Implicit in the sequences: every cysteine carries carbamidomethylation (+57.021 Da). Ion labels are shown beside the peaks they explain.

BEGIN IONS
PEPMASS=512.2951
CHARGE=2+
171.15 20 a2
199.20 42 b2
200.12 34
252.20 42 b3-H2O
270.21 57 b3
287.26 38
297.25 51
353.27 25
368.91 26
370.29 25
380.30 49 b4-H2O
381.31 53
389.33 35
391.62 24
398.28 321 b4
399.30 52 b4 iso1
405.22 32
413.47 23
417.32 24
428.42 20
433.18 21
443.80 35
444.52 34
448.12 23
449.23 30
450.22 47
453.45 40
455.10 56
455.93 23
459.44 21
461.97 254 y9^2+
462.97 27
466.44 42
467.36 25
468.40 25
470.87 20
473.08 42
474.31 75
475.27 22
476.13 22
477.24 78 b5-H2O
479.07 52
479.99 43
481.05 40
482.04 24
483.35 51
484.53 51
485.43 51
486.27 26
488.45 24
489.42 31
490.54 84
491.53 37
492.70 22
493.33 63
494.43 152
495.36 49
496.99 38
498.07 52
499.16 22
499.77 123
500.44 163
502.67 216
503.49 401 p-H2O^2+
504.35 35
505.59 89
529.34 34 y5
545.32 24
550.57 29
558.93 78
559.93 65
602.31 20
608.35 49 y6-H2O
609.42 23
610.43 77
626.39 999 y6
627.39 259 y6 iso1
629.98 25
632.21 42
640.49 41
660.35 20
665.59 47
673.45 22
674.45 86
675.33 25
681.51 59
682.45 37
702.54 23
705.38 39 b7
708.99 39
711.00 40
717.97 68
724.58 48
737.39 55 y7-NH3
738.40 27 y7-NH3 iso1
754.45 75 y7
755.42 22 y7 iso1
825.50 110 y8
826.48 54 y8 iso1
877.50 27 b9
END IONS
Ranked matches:
* TPAQPPLTAK [0.99]
Modifications: none; Molecular formula: C46H78N12O14; Calculated monoisotopic mass: 1022.5760 Da; Error: -0.4 ppm; Intensity explained: 47%; Cleavages seen: 7 of 9; Stretches of unproven order: P6-L7, T8-A9

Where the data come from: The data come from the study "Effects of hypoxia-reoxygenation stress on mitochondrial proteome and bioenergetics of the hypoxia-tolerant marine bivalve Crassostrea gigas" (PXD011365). The biological material was derived from Magallana gigas. Conditions of this sample: material: gill mitochondria; extract: phosphoprotein-enriched mitochondrial proteins. The digest was prepared with trypsin. Low-resolution MS/MS; allow 0.5 m/z on fragment masses.